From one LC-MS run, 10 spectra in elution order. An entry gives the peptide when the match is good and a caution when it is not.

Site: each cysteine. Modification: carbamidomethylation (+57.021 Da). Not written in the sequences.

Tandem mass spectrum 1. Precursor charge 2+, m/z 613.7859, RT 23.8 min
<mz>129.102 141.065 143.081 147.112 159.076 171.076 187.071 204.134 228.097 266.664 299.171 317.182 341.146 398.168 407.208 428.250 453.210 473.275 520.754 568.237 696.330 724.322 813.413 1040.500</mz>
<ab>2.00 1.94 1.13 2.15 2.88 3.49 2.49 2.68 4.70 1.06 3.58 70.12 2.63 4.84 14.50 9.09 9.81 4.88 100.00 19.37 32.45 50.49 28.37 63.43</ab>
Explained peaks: 147.11 (y1 +K), 204.13 (y2 +G), 317.18 (y3 +P[Oxidation]), 473.28 (y5 +GV), 813.41 (y9), 407.21 (y9 2+), 1040.50 (y12 +P[Oxidation]GG), 520.75 (y12 2+), 187.07 (b2 +GE), 568.24 (b7), 129.10 (y1-H2O), 299.17 (y3-H2O), 159.08 (a2), 143.08 (int P[Oxidation]G-CO), 171.08 (int P[Oxidation]G), 228.10 (int P[Oxidation]GG), 341.15 (int PGAD), 398.17 (int PGADG), 453.21 (int P[Oxidation]GGPGA)
Candidates, best first:
* GEP[Oxidation]GGPGADGVP[Oxidation]GK	uncertain

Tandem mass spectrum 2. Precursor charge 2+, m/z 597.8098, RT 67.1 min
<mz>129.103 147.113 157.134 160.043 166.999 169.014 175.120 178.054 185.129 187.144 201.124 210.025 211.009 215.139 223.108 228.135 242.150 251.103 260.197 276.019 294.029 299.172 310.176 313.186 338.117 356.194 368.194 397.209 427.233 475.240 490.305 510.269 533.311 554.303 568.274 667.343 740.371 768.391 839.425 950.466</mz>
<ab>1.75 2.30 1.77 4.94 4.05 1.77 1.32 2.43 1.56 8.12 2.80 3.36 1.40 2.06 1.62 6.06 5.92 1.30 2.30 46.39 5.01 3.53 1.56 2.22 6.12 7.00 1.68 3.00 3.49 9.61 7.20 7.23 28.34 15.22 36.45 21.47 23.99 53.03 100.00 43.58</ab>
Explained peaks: 147.11 (y1 +K), 310.18 (y2 +Y), 397.21 (y3 +S), 568.27 (y5 +GN), 667.34 (y6 +V), 768.39 (y7 +T), 839.43 (y8 +A), 228.14 (b2 +[Carbamyl]-AL), 356.19 (b3 +Q), 427.23 (b4 +A), 129.10 (y1-H2O), 950.47 (y9-NH3), 475.24 (y9-H2O 2+), 510.27 (b5-H2O), 201.12 (int TV), 223.11 (int SY-CO), 242.15 (int LQ), 251.10 (int SY), 313.19 (int LQA)
Candidates, best first:
* [Carbamyl]-ALQATVGNSYK	probable
Backbone bonds with an ion: 8 of 10
Stretches of unproven order: A1-L2, G7-N8

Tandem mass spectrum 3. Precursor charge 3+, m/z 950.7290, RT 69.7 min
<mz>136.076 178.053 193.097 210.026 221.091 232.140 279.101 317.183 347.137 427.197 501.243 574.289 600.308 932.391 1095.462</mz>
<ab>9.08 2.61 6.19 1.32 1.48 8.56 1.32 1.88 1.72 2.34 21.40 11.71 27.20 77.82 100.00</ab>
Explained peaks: 232.14 (y2 +GR), 501.24 (y5 +GPD), 600.31 (y6 +V), 932.39 (y9 +GCD), 1095.46 (y10 +Y), 221.09 (b2 +GY), 427.20 (y4-NH3), 193.10 (a2), 347.14 (int QSM), 136.08 (Imm-Y)
Candidates, best first:
* GYYN[Deamidated]QSEAGSHTLQSMYGCDVGPDGR	uncertain
* GYYNQSEAGSHTLQ[Deamidated]SMYGCDVGPDGR	outside chance
* GYYNQ[Deamidated]SEAGSHTLQSMYGCDVGPDGR	outside chance

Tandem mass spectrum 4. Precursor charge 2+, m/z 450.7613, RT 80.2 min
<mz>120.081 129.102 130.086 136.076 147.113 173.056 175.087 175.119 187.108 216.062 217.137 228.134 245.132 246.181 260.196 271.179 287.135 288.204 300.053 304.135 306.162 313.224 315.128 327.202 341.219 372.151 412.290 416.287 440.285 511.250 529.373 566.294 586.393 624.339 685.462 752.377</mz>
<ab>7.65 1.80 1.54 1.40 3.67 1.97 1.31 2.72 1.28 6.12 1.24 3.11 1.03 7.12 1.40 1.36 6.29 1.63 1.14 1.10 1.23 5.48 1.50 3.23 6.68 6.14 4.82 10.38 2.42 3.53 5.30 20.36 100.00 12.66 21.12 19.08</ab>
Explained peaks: 147.11 (y1 +K), 246.18 (y2 +V), 416.29 (y4 +GL), 529.37 (y5 +L), 586.39 (y6 +G), 685.46 (y7 +V), 216.06 (b2 +[Carbamyl]-GD), 315.13 (b3 +V), 372.15 (b4 +G), 129.10 (y1-H2O), 130.09 (y1-NH3), 287.14 (a3), 228.13 (int GLG), 327.20 (int VGLG), 341.22 (int GLGL)
Candidates, best first:
* [Carbamyl]-GDVGLGLVK	probable
Backbone bonds with an ion: 6 of 8
Stretches of unproven order: G1-D2, G6-L7

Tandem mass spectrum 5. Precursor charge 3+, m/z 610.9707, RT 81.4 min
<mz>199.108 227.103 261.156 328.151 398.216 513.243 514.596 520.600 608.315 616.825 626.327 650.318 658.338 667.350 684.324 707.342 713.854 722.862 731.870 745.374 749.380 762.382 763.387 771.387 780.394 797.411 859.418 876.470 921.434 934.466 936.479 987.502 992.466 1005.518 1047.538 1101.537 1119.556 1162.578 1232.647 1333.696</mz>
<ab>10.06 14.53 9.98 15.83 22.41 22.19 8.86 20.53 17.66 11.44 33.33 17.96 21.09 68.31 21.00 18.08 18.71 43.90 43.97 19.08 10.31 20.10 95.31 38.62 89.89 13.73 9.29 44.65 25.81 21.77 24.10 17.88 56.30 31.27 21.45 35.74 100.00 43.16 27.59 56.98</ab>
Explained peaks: 261.16 (y2 +NK), 398.22 (y3 +H), 513.24 (y4 +D), 626.33 (y5 +L), 763.39 (y6 +H), 876.47 (y7 +L), 1005.52 (y8 +E), 1119.56 (y9 +N), 1232.65 (y10 +L), 616.83 (y10 2+), 1333.70 (y11 +T), 667.35 (y11 2+), 731.87 (y12 2+ +E), 780.39 (y13 2+ +P), 520.60 (y13 3+), 608.32 (y5-H2O), 745.37 (y6-H2O), 987.50 (y8-H2O), 1101.54 (y9-H2O), 658.34 (y11-H2O 2+), 722.86 (y12-H2O 2+), 771.39 (y13-H2O 2+), 199.11 (int PE-CO), 227.10 (int PE), 328.15 (int PET), 684.32 (int PETLNE)
Candidates, best first:
* [Carbamyl]-DLPETLNELHLDHNK	probable
Backbone bonds with an ion: 12 of 14
Stretches of unproven order: D1-L2, N14-K15

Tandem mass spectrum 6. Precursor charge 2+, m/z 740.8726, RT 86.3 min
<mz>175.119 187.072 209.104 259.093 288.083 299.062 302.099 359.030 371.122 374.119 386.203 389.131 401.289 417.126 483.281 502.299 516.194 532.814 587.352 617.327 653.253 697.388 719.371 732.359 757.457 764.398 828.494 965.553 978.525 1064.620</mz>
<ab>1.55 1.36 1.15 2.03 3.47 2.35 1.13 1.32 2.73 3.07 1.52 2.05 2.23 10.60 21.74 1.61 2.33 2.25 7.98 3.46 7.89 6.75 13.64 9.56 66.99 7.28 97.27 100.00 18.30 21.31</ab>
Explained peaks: 175.12 (y1 +R), 401.29 (y3 +LL), 587.35 (y5 +GE), 757.46 (y7 +GL), 828.49 (y8 +A), 965.55 (y9 +H), 483.28 (y9 2+), 1064.62 (y10 +V), 532.81 (y10 2+), 288.08 (b2 +[Carbamyl]-DE), 417.13 (b3 +E), 516.19 (b4 +V), 653.25 (b5 +H), 389.13 (a3), 732.36 (precursor-NH3 2+), 187.07 (int GE), 209.10 (int HA), 259.09 (int EE)
Candidates, best first:
* [Carbamyl]-DEEVHAGLGELLR	probable
Backbone bonds with an ion: 8 of 12
Stretches of unproven order: D1-E2, G7-L8, G9-E10

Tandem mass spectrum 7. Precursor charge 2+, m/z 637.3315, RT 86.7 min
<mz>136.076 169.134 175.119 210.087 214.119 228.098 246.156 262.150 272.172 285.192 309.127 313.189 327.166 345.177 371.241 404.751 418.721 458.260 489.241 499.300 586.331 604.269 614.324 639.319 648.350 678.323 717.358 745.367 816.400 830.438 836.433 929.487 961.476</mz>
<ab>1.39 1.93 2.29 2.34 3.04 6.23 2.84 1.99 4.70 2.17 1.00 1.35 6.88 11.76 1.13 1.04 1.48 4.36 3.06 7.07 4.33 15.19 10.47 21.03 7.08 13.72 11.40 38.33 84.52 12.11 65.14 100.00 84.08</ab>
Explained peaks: 175.12 (y1 +R), 272.17 (y2 +P), 371.24 (y3 +V), 499.30 (y4 +Q), 614.32 (y5 +D), 745.37 (y6 +M), 816.40 (y7 +A), 929.49 (y8 +L), 345.18 (b3 +[Carbamyl]-TTV), 458.26 (b4 +L), 228.10 (b2-H2O), 327.17 (b3-H2O)
Candidates, best first:
* [Carbamyl]-TTVLAMDQVPR	probable
Backbone bonds with an ion: 8 of 10
Stretches of unproven order: T1-V3

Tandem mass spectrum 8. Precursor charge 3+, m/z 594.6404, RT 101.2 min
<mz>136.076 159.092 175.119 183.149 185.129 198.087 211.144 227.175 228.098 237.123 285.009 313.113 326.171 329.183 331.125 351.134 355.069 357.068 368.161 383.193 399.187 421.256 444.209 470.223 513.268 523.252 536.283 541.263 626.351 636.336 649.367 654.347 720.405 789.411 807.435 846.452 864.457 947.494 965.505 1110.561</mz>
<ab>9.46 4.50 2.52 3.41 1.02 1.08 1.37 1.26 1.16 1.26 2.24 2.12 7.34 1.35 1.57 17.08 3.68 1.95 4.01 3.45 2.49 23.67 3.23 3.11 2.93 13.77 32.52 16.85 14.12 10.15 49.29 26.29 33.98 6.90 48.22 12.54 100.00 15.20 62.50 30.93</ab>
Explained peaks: 175.12 (y1 +R), 421.26 (y3 +FV), 536.28 (y4 +D), 649.37 (y5 +L), 720.41 (y6 +A), 807.44 (y7 +S), 864.46 (y8 +G), 965.51 (y9 +T), 211.14 (b2 +PL), 326.17 (b3 +D), 383.19 (b4 +G), 470.22 (b5 +S), 541.26 (b6 +A), 654.35 (b7 +L), 846.45 (y8-H2O), 947.49 (y9-H2O), 1110.56 (y10-H2O), 523.25 (b6-H2O), 636.34 (b7-H2O), 183.15 (a2), 513.27 (a6), 626.35 (a7), 185.13 (int AL), 329.18 (int GSAL), 331.13 (int DGSA), 136.08 (Imm-Y)
Candidates, best first:
* PLDGSALYTGSALDFVR	secure
Backbone bonds with an ion: 14 of 16
Stretches of unproven order: P1-L2, F15-V16

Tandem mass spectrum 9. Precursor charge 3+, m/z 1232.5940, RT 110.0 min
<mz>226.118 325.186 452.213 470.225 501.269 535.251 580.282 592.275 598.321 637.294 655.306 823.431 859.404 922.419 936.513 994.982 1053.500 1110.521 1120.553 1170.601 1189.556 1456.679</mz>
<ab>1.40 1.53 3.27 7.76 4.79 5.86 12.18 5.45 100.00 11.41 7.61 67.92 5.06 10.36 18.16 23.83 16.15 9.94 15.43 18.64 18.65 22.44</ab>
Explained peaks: 501.27 (y4), 598.32 (y5 +P), 823.43 (y7 +PQ), 936.51 (y8 +L), 1170.60 (y10 +SF), 994.98 (y18 2+), 1120.55 (y21 2+ +PPG), 655.31 (b8), 922.42 (b11 +PP[Oxidation]G), 1189.56 (b14 +P[Oxidation]PG), 1456.68 (b17 +P[Oxidation]PG), 580.28 (b7-H2O), 637.29 (b8-H2O), 226.12 (int PQ), 325.19 (int AGPV), 452.21 (int PPQE), 535.25 (int PP[Oxidation]GP[Oxidation]PG)
Candidates, best first:
* TGDAGPVGPP[Oxidation]GP[Oxidation]PGP[Oxidation]PGPPGPPSAGFDFSFLPQPPQEK	outside chance
* TGDAGPVGP[Oxidation]PGPP[Oxidation]GP[Oxidation]PGPPGPPSAGFDFSFLPQPPQEK	outside chance
* TGDAGPVGP[Oxidation]PGP[Oxidation]PGPP[Oxidation]GPPGPPSAGFDFSFLPQPPQEK	outside chance

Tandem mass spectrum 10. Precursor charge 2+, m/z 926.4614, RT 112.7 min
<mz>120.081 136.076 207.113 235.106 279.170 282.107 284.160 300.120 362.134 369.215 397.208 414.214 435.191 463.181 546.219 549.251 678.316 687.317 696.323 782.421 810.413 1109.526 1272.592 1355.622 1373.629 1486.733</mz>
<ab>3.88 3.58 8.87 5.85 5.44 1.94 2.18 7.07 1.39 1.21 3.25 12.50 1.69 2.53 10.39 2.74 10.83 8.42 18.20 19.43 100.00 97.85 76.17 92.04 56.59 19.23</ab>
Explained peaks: 279.17 (y2 +FL), 414.21 (b3 +YLH), 810.41 (b7), 1109.53 (b10 +PSD), 1272.59 (b11 +Y), 1373.63 (b12 +T), 687.32 (b12 2+), 1486.73 (b13 +I), 1355.62 (b12-H2O), 678.32 (b12-H2O 2+), 782.42 (a7), 207.11 (int SF-CO), 235.11 (int SF), 282.11 (int PSD-H2O), 300.12 (int PSD), 397.21 (int PEGL), 463.18 (int PSDY), 120.08 (Imm-F), 136.08 (Imm-Y)
Candidates, best first:
* YLHPEGLPSDYTISFL	probable
Backbone bonds with an ion: 7 of 15
Peptide ends: one end was not made by the enzyme
Stretches of unproven order: Y1-H3, P4-L7, P8-D10, F15-L16

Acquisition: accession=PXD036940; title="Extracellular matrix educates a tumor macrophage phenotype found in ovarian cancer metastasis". Derived from Homo sapiens. Digestion of the proteins employed trypsin. Instrument: Q Exactive.